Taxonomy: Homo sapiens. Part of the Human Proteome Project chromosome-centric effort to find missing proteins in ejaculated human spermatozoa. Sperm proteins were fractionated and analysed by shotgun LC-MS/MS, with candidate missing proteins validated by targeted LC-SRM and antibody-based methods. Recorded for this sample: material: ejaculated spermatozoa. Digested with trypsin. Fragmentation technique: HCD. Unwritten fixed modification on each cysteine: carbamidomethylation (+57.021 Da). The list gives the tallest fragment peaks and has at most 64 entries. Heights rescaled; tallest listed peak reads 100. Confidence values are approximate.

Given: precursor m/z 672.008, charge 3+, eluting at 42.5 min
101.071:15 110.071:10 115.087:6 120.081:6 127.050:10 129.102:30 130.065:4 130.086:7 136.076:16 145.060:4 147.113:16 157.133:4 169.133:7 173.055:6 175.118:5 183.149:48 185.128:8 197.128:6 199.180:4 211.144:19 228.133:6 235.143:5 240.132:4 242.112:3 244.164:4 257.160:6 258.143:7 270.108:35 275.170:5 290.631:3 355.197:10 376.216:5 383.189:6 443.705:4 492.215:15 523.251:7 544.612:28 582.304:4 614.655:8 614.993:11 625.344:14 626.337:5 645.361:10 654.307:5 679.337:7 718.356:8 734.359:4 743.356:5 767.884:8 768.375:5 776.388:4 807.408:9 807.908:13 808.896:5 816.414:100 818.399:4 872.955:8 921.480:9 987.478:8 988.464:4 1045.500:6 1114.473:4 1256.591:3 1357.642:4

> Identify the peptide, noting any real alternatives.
{"GDPLPVKDRMEMPTATQK": "99%"}

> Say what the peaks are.
* 101.071 = imm Q
* 129.102 = y1-18
* 130.086 = y1-17
* 145.060 = a2
* 147.113 = y1
* 169.133 = internal PV-28
* 173.055 = b2
* 183.149 = internal PL-28
* 197.128 = internal PV
* 211.144 = internal PL
* 242.112 = a3
* 257.160 = y2-18
* 258.143 = y2-17
* 270.108 = b3
* 275.170 = y2
* 355.197 = a4
* 376.216 = y3
* 383.189 = b4
* 582.304 = y15^3+
* 614.655 = y16^3+
* 614.993 = y16^3+ M+1
* 645.361 = y6
* 654.307 = y11^2+
* 718.356 = y12^2+
* 767.884 = y13^2+
* 776.388 = y7
* 807.408 = y14-18^2+
* 807.908 = y14-17^2+
* 816.414 = y14^2+
* 872.955 = y15^2+
* 921.480 = y16^2+